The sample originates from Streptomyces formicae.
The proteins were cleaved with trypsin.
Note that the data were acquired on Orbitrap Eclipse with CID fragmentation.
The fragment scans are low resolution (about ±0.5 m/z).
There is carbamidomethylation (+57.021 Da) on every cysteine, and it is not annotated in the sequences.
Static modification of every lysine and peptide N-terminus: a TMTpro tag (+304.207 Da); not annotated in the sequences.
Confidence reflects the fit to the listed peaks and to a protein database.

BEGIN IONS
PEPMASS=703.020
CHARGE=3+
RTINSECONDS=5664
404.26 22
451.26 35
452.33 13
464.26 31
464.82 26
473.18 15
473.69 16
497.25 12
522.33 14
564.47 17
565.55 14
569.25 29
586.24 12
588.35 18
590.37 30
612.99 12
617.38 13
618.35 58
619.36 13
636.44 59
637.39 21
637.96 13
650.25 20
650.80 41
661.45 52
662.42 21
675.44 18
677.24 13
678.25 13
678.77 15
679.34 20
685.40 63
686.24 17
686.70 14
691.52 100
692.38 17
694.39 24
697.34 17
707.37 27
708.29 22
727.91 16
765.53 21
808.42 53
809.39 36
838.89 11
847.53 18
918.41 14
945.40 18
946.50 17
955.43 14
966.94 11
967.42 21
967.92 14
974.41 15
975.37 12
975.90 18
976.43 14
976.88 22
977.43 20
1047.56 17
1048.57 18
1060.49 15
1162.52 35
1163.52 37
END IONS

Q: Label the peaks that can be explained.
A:
mz,ion
636.44,y5
707.37,y6 +A
808.42,y7 +T
945.40,y8 +H
473.18,y8^2
1060.49,y9 +D
404.26,b1 +V
590.37,b2 +W
661.45,b3 +A
847.53,b4 +W
1047.56,b6 +AE
1162.52,b7 +D
650.80,b8^2 +H
838.89,b12^2
966.94,b14^2 +WA
618.35,y5-H2O
697.34,precursor-H2O^3
619.36,y5-H2O iso1
637.39,y5 iso1
662.42,b3 iso1
809.39,y7 iso1

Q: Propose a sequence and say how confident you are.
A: VWAWAEDHTAGFWAR - firm